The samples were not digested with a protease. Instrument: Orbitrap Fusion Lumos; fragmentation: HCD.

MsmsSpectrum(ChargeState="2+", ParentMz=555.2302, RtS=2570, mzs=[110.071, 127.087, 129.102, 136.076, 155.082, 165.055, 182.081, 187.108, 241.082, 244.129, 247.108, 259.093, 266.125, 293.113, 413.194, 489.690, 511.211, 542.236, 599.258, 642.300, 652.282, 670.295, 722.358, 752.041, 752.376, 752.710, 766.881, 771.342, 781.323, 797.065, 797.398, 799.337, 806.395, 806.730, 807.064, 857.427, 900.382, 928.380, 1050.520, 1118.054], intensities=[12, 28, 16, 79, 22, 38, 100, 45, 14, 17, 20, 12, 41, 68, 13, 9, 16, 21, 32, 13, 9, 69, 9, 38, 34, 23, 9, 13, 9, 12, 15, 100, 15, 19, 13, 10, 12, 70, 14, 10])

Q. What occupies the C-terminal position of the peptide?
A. That is tyrosine (Y).

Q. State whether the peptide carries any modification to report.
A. No, there is none to report.

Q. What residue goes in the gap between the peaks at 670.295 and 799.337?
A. It works out to 129.042, which fits glutamate (E) (residue mass 129.043).

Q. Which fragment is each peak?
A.
mz,ion
182.081,y1
266.125,b2
413.194,b3
542.236,b4
599.258,b5
670.295,b6
799.337,b7
928.380,b8
293.113,y2-18
652.282,b6-18
781.323,b7-18
642.300,a6
771.342,a7
900.382,a8
241.082,int. EE-18
259.093,int. EE
110.071,imm H
136.076,imm Y

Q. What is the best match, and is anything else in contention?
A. HQFEGAEEY, probability 99%

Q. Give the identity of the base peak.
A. The peak at m/z 182.081 is y1: the last residue (Y), charge 1+.